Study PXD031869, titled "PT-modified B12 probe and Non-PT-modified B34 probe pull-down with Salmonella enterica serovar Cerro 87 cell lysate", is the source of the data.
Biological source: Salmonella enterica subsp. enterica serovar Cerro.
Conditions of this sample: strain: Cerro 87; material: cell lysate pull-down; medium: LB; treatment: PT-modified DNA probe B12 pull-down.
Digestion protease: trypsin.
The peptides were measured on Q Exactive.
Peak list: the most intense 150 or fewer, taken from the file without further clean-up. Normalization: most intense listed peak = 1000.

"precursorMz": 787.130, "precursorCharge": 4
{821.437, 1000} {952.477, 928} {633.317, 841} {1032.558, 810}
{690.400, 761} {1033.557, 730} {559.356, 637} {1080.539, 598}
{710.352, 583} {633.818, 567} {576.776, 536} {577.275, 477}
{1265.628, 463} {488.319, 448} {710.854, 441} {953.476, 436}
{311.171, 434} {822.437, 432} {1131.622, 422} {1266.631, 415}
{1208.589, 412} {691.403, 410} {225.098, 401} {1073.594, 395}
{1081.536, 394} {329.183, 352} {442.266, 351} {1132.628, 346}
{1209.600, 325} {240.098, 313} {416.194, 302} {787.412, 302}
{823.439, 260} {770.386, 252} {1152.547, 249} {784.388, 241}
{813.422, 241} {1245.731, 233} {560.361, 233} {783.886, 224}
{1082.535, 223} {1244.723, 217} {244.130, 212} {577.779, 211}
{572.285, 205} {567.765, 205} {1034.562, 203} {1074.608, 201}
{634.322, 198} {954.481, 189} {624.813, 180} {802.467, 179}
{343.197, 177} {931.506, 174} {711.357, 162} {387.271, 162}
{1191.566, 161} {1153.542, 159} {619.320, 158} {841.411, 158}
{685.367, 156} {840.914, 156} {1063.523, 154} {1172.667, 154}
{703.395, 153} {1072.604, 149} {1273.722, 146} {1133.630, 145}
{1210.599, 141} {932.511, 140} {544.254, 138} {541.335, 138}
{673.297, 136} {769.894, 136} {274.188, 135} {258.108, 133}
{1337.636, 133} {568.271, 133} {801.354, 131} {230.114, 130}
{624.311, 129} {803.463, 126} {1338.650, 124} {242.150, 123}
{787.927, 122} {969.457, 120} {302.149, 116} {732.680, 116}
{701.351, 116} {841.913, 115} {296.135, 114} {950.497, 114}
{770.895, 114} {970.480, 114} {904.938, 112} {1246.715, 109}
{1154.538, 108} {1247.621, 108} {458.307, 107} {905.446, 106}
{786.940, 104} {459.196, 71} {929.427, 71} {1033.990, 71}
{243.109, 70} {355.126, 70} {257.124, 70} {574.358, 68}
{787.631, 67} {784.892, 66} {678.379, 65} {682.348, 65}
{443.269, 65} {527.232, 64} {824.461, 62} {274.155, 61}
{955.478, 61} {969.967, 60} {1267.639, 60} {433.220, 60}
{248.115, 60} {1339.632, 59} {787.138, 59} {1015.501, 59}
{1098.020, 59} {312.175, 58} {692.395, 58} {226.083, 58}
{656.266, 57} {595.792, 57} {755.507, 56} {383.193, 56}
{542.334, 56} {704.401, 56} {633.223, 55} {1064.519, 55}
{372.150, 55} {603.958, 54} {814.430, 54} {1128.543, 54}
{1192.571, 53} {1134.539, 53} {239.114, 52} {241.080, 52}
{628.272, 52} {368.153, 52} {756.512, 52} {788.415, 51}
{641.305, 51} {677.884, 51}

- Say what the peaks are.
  {"274.188": "y2", "387.271": "y3", "488.319": "y4", "559.356": "y5", "690.400": "y6", "821.437": "y7", "952.477": "y8", "1080.539": "y9", "1208.589": "y10", "1337.636": "y11", "225.098": "b2", "296.135": "b3", "459.196": "b4", "572.285": "b5", "685.367": "b6", "813.422": "b7", "1152.547": "b10", "576.776": "b10++", "1265.628": "b11", "633.317": "b11++", "710.352": "b13++", "783.886": "b14++", "840.914": "b15++", "904.938": "b16++", "969.457": "b17++", "1191.566": "y10-NH3", "595.792": "y10-H2O++", "1134.539": "b10-H2O", "567.765": "b10-H2O++", "1247.621": "b11-H2O", "624.311": "b11-H2O++", "701.351": "b13-H2O++", "230.114": "int QE-CO", "240.098": "int QE-H2O", "242.150": "int LQ", "243.109": "int NQ", "257.124": "int QQ", "258.108": "int QE", "302.149": "int PGF", "372.150": "int NQE", "383.193": "int DLPG", "416.194": "int PGFN", "544.254": "int PGFNQ", "673.297": "int PGFNQE", "560.361": "y5 isotope", "568.271": "b10-H2O++ isotope", "577.275": "b10++ isotope", "577.779": "b10++ 2nd isotope", "624.813": "b11-H2O++ isotope", "633.818": "b11++ isotope", "634.322": "b11++ 2nd isotope", "691.403": "y6 isotope", "710.854": "b13++ isotope", "711.357": "b13++ 2nd isotope", "784.388": "b14++ isotope", "784.892": "b14++ 2nd isotope", "814.430": "b7 isotope", "822.437": "y7 isotope", "823.439": "y7 2nd isotope", "841.411": "b15++ isotope", "841.913": "b15++ 2nd isotope", "905.446": "b16++ isotope", "953.476": "y8 isotope", "954.481": "y8 2nd isotope", "955.478": "y8 3rd isotope", "969.967": "b17++ isotope", "1081.536": "y9 isotope", "1082.535": "y9 2nd isotope", "1153.542": "b10 isotope", "1154.538": "b10 2nd isotope", "1192.571": "y10-NH3 isotope", "1209.600": "y10 isotope", "1210.599": "y10 2nd isotope", "1266.631": "b11 isotope", "1267.639": "b11 2nd isotope", "1338.650": "y11 isotope"}

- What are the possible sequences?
  - HSAYILQHSDLPGFNQEQQMMMATLVR (99%)

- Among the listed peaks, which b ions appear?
  b2, b3, b4, b5, b6, b7, b10, b11, b13, b14, b15, b16 and b17.

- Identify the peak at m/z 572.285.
  Peak at m/z 572.285, assigned b5: the first 5 residues (HSAYI), charge 1+.